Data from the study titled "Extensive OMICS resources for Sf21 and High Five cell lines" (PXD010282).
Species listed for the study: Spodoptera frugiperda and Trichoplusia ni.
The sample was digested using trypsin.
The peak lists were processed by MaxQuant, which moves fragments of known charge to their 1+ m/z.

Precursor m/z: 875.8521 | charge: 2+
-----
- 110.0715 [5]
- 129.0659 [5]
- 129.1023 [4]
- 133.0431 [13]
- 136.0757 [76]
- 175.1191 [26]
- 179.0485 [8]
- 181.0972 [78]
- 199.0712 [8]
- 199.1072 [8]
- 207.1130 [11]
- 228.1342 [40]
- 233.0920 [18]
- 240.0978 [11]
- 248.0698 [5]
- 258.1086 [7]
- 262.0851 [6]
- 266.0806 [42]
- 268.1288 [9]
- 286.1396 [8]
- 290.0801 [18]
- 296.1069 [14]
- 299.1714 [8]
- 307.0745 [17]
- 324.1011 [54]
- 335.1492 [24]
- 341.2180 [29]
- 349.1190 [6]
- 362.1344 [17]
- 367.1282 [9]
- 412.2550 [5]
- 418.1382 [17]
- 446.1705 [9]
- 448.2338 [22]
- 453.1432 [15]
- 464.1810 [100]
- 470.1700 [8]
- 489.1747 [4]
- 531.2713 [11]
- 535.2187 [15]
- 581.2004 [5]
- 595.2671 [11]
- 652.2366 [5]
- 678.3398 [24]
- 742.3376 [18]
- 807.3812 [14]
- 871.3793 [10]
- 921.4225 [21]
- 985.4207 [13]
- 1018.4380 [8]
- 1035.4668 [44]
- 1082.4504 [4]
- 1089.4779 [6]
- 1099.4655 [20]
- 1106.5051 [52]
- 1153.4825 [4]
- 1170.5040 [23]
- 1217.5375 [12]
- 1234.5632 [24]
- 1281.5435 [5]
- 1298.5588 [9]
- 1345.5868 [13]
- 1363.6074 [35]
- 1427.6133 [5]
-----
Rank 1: YC(+57.02)EQANNEFM(+15.99)LC(+57.02)R
Confidence in the match: 95%
Monoisotopic mass: 1749.6909 Da
Error: -0.7 ppm
Share of listed intensity explained: 53%
Bond coverage: 11 of 12
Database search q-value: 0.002
Neutral mass: 1749.690 Da
Peak assignments: Y immonium (136.0757), b2 (324.1011), y9-CH4SO (1106.5051), y8-CH4SO (1035.4668), y11-CH4SO (1363.6074), y1 (175.1191), y2 (335.1492), y10-CH4SO (1234.5632), y5-CH4SO (678.3398), y9 (1170.5040), y3 (448.2338), y7-CH4SO (921.4225), y8 (1099.4655), y5 (742.3376), internal C(+57.02)EQ (418.1382), b3 (453.1432), y6-CH4SO (807.3812), a2 (296.1069), y7 (985.4207), C(cam) immonium (133.0431), y4 (595.2671), y4-CH4SO (531.2713), y6 (871.3793), y10 (1298.5588), y11 (1427.6133), y10-NH3 (1281.5435), b4 (581.2004), b5 (652.2366), internal C(+57.02)EQA (489.1747), y9-NH3 (1153.4825)